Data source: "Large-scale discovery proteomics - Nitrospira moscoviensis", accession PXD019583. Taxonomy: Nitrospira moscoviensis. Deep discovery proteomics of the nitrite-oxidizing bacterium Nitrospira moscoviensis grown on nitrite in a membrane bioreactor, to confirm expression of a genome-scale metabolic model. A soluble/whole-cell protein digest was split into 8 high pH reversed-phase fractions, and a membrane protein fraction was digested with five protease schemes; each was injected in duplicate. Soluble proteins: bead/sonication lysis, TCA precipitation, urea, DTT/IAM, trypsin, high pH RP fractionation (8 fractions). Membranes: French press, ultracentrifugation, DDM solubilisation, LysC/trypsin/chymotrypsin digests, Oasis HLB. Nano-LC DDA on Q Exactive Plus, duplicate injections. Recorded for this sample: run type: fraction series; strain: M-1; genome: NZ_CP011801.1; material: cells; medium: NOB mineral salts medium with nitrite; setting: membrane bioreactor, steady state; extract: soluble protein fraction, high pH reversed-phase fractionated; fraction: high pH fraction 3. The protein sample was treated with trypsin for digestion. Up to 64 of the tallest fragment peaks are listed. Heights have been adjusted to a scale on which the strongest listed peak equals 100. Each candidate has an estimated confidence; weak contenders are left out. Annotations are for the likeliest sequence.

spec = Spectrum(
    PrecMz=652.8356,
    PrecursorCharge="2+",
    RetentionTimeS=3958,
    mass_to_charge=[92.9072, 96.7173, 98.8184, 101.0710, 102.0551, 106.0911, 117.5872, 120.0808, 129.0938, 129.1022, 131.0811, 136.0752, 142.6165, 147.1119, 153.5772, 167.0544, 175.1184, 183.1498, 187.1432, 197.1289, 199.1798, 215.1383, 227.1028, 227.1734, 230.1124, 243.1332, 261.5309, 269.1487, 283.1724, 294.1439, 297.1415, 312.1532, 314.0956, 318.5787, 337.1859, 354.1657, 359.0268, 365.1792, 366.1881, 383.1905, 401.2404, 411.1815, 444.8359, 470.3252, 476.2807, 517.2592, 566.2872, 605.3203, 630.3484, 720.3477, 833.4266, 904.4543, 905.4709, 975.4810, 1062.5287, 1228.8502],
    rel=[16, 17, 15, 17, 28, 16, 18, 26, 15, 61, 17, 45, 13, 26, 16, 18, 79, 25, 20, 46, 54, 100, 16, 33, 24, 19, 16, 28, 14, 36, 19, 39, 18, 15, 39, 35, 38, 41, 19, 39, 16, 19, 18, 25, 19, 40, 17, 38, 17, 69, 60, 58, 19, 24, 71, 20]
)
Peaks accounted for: 175.1184 is y1 +R, 476.2807 is y4 +LTS, 605.3203 is y5 +E, 720.3477 is y6 +D, 833.4266 is y7 +L, 904.4543 is y8 +A, 1062.5287 is y10 +SA, 243.1332 is b2 +EL, 312.1532 is b3-H2O, 383.1905 is b4-H2O, 102.0551 is a1, 215.1383 is a2, 230.1124 is internal-SAA
Leading candidate: ELSAALDELTSR
Est. probability: 99%
Molecular formula: C54H93N15O22
Error: -4.1 ppm
Intensity explained: 38%
Cleavages seen: 7 of 11
Protein match: Putative Radical SAM protein (NITMOv2_0038, A0A0K2G7C2)
Precursor neutral mass: 1303.657 Da